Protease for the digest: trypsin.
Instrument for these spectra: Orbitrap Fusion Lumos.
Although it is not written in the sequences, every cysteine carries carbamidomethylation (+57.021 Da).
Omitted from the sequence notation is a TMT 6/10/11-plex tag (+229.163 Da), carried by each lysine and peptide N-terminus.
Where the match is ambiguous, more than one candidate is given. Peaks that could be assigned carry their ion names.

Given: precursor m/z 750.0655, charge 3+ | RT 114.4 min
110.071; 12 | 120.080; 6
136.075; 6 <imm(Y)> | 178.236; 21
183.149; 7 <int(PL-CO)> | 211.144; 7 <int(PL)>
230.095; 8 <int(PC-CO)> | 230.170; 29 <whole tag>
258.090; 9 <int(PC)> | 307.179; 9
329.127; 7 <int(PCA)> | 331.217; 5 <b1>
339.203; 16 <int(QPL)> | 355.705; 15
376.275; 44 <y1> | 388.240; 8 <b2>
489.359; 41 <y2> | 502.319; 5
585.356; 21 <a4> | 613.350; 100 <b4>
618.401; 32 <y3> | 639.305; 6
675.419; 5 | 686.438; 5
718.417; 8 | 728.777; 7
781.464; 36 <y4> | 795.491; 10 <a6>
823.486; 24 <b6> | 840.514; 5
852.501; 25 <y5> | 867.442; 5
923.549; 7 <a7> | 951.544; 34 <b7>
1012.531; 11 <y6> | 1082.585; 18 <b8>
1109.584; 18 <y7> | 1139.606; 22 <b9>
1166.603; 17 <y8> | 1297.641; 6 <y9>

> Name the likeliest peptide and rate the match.
TGPQPLQMGPCAYEIK
Reliability: 99%

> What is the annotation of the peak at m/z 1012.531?
The ion observed at m/z 1012.531 is y6. It represents the last 6 residues (CAYEIK), charge 1+.

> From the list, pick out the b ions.
b1, b2, b4, b6, b7, b8 and b9.

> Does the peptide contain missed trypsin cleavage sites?
No, none.

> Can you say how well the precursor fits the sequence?
That is an error of -2.3 ppm, since the calculated m/z is 750.0672.